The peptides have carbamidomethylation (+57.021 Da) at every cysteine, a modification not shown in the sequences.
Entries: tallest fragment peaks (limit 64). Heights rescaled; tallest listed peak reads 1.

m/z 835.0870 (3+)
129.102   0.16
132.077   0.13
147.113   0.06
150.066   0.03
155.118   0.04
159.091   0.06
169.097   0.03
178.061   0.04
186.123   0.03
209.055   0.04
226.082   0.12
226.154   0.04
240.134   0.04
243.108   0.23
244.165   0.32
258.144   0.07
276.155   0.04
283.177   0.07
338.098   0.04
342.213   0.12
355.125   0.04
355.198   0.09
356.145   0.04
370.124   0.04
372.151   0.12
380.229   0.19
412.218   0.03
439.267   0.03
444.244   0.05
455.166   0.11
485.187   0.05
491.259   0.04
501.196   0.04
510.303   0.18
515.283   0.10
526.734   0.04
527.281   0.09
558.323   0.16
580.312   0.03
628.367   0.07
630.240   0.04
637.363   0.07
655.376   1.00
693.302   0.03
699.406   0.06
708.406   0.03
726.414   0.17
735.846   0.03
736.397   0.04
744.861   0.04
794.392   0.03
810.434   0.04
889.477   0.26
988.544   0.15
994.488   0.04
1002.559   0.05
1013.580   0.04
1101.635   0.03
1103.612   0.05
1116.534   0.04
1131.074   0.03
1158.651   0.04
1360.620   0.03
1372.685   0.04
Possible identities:
1. NQEEEKSGKWEGLVYAPPGKEK (prob. 0.99)
Calculated mass: 2502.2391 Da
Intensity explained: 61%
Bonds covered: 13 of 21
Protein's organism: Homo sapiens
Observed mass: 2502.239 Da
Fragment ions: 129.102 is y1-H2O; 147.113 is y1; 159.091 is imm W; 169.097 is AP internal; 186.123 is GK internal; 226.082 is b2-NH3; 243.108 is b2; 258.144 is y2-H2O; 276.155 is y2; 283.177 is PGK internal; 355.125 is b3-NH3; 355.198 is y7-NH3^2; 372.151 is b3; 380.229 is PPGK internal; 412.218 is PGKE internal; 444.244 is y4-NH3; 501.196 is b4; 558.323 is y5; 630.240 is b5; 637.363 is y6-H2O; 655.376 is y6; 693.302 is b12-NH3^2; 708.406 is y7-H2O; 726.414 is y7; 889.477 is y8; 988.544 is y9; 1101.635 is y10; 1131.074 is y20^2; 1158.651 is y11
Looks chimeric with: KAAAPAPEEEM[+15.9949]DECEQALAAEPK (3+, m/z 834.38): 244.165 is y2; 342.213 is b4; 439.267 is b5; 510.303 is b6; 515.283 is y5; 628.367 is y6; 699.406 is y7; 736.397 is b8; 994.488 is b10; 1116.534 is y10

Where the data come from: The specimen is from Homo sapiens. The sample: clinical group: histologically normal; time: fetal; material: ovary; extract: basic reversed-phase peptide fractionation; method: basic reversed-phase fractionation, LTQ Orbitrap Elite; fraction: 06. The peptides result from digestion with trypsin. Fragmentation type: HCD.